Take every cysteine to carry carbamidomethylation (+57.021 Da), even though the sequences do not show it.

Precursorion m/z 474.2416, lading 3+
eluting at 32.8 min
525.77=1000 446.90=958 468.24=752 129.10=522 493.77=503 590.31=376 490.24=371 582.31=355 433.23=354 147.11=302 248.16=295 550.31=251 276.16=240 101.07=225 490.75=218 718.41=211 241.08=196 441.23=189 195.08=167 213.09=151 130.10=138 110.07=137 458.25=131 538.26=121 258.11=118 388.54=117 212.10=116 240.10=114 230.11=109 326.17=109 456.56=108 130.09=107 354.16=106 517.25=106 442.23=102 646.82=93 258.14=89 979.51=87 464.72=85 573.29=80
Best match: QEIANM[Oxidation]KDVQTK (0.99)
Modifications: oxidation on M6
Elemental formula: C58H101N17O22S
Monoisotopic mass: 1419.7028 Da
Precursor error: +0.1 ppm
Intensity explained: 72%
Bonds covered: 9 of 11
Stretches of unproven order: D8-Q10
Fragment ions:
a(1) 101.07
y(1)-H2O 129.10
y(1)-NH3 130.09
y(1) 147.11
a(2) 230.11
b(2)-H2O 240.10
b(2)-NH3 241.08
y(2) 248.16
b(2) 258.11
b(3)-NH3 354.16
y(10)+++ 388.54
y(7)++ 433.23
b(4) 442.23
y(8)-CH4SO++ 458.25
precursor-H2O+++ 468.24
y(8)++ 490.24
y(9)-CH4SO++ 493.77
y(9)-NH3++ 517.25
y(9)++ 525.77
b(5)-H2O 538.26
y(10)-CH4SO++ 550.31
y(5)-NH3 573.29
y(10)++ 582.31
y(5) 590.31
y(11)++ 646.82
y(6) 718.41

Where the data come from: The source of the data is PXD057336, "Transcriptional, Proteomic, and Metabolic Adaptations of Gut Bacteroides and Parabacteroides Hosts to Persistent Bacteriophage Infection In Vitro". For digestion, trypsin was used. The instrument in this experiment was Orbitrap Exploris 480; ions were fragmented by HCD.